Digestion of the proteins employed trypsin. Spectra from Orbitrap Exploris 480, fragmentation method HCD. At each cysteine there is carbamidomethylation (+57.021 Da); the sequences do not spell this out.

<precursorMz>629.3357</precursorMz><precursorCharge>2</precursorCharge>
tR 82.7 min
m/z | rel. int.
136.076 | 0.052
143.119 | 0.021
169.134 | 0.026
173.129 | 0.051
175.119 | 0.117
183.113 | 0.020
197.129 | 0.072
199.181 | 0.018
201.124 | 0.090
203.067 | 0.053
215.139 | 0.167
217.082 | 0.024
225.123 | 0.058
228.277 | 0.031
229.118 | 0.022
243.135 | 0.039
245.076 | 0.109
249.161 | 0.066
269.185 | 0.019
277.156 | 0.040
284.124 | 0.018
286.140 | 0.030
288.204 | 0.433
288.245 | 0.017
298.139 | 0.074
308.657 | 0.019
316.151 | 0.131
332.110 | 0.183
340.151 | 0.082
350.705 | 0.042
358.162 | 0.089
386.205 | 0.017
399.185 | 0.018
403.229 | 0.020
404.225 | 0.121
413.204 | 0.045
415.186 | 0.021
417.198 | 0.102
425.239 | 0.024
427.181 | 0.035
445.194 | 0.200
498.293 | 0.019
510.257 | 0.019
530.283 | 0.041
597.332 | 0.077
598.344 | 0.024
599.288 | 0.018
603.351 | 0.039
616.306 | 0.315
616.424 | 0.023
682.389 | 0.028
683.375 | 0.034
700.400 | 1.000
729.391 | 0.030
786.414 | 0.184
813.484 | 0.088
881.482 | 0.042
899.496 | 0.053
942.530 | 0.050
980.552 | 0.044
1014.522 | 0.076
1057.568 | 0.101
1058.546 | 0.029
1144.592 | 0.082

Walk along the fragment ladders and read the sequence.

The precursor ion (m/z 629.3357, charge 2+) has a neutral mass of 1256.657 Da.

Reading from the C-terminal end, the y series starts at water plus a proton (19.018):
y1 175.119: +156.101 = R
y2 288.204: +113.085 = L/I
y3 403.229: +115.025 = D
y5 603.351: +200.122 = a gap (could be L/I + S, or T + V, in either order)
y6 700.400: +97.049 = P
y7 813.484: +113.084 = L/I
y8 942.530: +129.046 = E
y10 1144.592: +202.062 = a gap (could be A + M, or D + S, in either order)
Intact peptide (MH+) less the final y ion: 113.07 = L/I

The b ions, taken from the N-terminus, build up from a proton (1.007):
b2 201.124: +200.117 = a gap (could be L/I + S, or T + V, in either order)
b3 316.151: +115.027 = D
b4 445.194: +129.043 = E

Given the precursor mass, the b ion at 201.124 and the y ion at 1144.592 break bonds that are 87.04 apart: S

Sequence with mass gaps: LSDELP[200.122]DLR. Any L could be I.

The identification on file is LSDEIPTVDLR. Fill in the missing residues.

- TV: calculated 200.116, observed 200.122
Its calculated mass is 1256.661 Da, and the precursor gives 1256.657.

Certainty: 90%
Peak annotations:
y6	700.400
y2	288.204
b4	445.194
internal-SDE	332.110
b3	316.151
y1	175.119
internal-DE	245.076
a4	417.198
b2	201.124
y7	813.484
y10	1144.592
b3-H2O	298.139
internal-SD	203.067
a2	173.129
y8	942.530
internal-PTVD	413.204
y6^2	350.705
y5	603.351
b4-H2O	427.181
y6-NH3	683.375
y6-H2O	682.389
internal-DE-CO	217.082
internal-DL	229.118
y3	403.229
b2-H2O	183.113
y3-NH3	386.205
Looks chimeric with: EIDIGIPDATGR (2+, m/z 628.83): b2 243.135, b3 358.162, y4 404.225, y6 616.306, y7 729.391, y8 786.414, y9 899.496, y10 1014.522